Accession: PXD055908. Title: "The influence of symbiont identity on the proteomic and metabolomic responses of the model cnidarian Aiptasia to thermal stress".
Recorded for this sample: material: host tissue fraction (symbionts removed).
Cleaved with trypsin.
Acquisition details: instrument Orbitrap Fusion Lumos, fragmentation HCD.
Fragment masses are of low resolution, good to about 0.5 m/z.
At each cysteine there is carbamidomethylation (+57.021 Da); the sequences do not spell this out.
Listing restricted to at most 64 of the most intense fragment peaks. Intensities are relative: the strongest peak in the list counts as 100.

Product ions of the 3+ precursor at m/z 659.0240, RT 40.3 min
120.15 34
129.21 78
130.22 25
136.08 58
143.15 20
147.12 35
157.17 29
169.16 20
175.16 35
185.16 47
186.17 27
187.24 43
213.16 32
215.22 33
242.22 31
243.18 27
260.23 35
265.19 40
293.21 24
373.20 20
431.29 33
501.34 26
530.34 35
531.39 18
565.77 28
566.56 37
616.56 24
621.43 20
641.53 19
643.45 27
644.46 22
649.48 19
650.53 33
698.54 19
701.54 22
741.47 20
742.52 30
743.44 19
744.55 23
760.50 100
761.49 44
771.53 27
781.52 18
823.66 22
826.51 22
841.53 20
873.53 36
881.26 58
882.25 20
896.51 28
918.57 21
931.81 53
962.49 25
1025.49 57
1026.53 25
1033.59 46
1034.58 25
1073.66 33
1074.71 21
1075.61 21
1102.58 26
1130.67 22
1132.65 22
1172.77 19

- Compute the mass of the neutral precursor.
  By the relation M = (m/z − 1.00728) × 3, M is 1974.050 Da.

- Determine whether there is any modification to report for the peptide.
  No.

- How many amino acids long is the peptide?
  It has 17 residues.

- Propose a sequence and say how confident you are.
  LTDDETKVSELQDIKLK
Chance of being right: 98%

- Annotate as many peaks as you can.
  - y1-H2O, 129.21
- y1, 147.12
- a2, 187.24
- b2, 215.22
- y2-H2O, 242.22
- y2, 260.23
- y4, 501.34
- y5 or b11(2+), 616.56
- y16(3+), 621.43
- y12(2+), 701.54
- y6, 744.55
- y14(2+), 823.66
- y15(2+), 881.26
- y16(2+), 931.81
- y9, 1073.66
- y9 13C, 1074.71
- y10, 1172.77

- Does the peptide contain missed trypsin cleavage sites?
  Count: 2. Location: after K7 and K15.

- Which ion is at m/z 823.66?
  That's y14(2+) at m/z 823.66, in other words the last 14 residues (DETKVSELQDIKLK), charge 2+.